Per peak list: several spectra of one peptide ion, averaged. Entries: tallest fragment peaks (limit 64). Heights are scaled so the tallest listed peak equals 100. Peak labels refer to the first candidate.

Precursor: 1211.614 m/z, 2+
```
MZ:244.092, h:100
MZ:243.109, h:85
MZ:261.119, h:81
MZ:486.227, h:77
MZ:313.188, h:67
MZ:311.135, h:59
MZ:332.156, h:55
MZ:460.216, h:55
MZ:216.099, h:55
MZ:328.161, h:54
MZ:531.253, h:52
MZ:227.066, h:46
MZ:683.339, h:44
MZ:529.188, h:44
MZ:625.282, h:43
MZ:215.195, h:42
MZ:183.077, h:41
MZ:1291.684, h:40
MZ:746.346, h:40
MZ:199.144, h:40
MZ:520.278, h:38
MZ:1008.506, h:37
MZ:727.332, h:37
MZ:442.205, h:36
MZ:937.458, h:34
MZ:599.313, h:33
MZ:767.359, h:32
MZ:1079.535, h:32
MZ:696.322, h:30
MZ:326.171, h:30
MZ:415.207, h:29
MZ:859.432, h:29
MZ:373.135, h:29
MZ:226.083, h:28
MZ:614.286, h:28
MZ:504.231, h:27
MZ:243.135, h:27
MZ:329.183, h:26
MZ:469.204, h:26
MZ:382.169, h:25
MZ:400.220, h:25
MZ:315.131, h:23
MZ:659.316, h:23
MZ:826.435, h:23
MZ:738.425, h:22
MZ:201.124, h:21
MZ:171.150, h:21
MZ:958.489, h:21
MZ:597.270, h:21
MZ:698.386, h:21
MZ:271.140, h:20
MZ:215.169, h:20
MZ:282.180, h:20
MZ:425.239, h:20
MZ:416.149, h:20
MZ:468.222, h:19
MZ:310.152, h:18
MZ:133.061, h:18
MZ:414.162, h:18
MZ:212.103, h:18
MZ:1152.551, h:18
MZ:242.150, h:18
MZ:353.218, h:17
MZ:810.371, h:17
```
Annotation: 133.061 = y1+ | 261.119 = y2+ | 332.156 = y3+ | 460.216 = y4+ | 531.253 = y5+ | 659.316 = y6+ | 746.346 = y7+ | 859.432 = y8+ | 958.489 = y9+ | 199.144 = b2+ | 313.188 = b3+ | 727.332 = b7+ | 937.458 = b9+ | 1008.506 = b10+ | 1079.535 = b11+ | 243.109 = y2-H2O+ | 244.092 = y2-NH3+ | 315.131 = y3-NH3+ | 442.205 = y4-H2O+ | 171.150 = a2+ | 271.140 = int AQA | 282.180 = int PIA | 326.171 = int DPI | 328.161 = int QAQ | 329.183 = int LSQ | 353.218 = int PIAA | 400.220 = int LSQA | 414.162 = int NPSD | 625.282 = int PSDDPI
Possible peptides:
- VVNPSDDPIAASQAVVLSQAQAQN 99%
PTMs: none
Molecular formula: C102H168N30O38
Calculated monoisotopic mass: 2421.2136 Da
Intensity explained: 51%

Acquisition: The origin of the sample is Escherichia coli. Tandem mass spectra were obtained by HCD.